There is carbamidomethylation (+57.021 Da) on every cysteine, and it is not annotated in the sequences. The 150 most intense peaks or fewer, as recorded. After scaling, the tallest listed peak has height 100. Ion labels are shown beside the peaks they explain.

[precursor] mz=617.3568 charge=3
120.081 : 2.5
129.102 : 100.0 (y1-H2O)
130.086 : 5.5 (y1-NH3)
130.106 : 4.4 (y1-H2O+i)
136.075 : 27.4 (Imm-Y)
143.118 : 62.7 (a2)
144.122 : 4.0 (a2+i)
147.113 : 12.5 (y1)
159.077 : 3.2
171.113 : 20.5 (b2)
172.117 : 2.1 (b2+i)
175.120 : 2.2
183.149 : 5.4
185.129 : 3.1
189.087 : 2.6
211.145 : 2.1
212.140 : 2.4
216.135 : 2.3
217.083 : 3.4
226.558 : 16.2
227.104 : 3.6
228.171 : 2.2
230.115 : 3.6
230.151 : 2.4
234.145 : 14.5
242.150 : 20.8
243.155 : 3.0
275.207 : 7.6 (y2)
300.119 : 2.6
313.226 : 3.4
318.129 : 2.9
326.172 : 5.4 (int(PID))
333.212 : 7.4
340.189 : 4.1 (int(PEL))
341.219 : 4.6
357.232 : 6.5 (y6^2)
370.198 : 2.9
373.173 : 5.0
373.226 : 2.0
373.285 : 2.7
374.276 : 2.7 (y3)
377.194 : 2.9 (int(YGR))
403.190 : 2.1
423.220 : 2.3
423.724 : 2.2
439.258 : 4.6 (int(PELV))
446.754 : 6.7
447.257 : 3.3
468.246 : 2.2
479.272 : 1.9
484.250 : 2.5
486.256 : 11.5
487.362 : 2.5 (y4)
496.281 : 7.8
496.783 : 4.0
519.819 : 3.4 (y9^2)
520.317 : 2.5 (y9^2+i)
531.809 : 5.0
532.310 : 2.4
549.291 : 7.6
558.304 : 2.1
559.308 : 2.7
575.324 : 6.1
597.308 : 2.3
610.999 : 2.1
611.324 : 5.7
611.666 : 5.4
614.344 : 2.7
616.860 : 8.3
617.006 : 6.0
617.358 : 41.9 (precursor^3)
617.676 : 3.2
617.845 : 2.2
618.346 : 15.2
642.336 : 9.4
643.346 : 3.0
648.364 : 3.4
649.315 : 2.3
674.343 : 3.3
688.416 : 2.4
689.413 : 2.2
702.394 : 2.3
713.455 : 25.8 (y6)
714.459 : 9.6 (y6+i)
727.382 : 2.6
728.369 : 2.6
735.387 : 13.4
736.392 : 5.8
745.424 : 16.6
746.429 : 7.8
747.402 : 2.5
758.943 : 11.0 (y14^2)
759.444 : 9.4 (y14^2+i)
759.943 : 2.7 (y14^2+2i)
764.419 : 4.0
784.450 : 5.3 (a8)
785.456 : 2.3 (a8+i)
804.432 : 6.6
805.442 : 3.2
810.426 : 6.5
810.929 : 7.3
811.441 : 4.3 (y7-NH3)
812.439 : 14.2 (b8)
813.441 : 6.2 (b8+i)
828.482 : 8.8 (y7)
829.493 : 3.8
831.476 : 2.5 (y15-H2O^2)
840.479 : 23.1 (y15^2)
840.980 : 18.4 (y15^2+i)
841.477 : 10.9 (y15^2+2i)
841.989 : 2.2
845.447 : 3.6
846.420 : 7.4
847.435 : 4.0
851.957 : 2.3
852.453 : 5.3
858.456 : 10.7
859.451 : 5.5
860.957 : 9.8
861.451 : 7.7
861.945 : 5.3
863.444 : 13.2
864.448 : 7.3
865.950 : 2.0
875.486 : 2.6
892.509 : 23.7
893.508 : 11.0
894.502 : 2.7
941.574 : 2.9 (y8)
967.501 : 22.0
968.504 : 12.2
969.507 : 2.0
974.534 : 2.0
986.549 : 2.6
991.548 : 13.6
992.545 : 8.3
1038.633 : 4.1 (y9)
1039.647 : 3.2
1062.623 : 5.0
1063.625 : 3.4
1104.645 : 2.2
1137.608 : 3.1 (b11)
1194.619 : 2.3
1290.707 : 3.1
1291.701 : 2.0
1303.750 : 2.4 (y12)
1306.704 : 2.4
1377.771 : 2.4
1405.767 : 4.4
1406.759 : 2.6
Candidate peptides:
1. GLYGRPPAPIDPELVKK [99%]
PTMs: none
Calculated mass: 1849.0462 Da
Intensity explained: 45%
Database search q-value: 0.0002
Protein: Pyruvate/oxaloacetate carboxyltransferase (Ferpe_2028, H9UEY2)
Residues: 372-388
Protein's organism: Fervidobacterium pennivorans
Likely interfering peptide: KTSEIDAIKQSVSEVSK, 3+, precursor 617.00. Ions: b2 230.151, y2 234.145, y3 333.212, y5 549.291, b5 559.308, y7 735.387, b8 858.456, y8 863.444, b9 986.549, y9 991.548

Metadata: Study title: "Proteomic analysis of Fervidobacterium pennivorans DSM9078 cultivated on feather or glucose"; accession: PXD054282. Sample from Fervidobacterium pennivorans DSM 9078. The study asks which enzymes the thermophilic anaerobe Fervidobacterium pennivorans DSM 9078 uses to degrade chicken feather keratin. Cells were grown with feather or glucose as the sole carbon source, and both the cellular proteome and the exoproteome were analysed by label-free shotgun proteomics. Sample details: strain: DSM 9078; genome: CP003260. The protease used was trypsin. Acquisition was done on Orbitrap Exploris 480.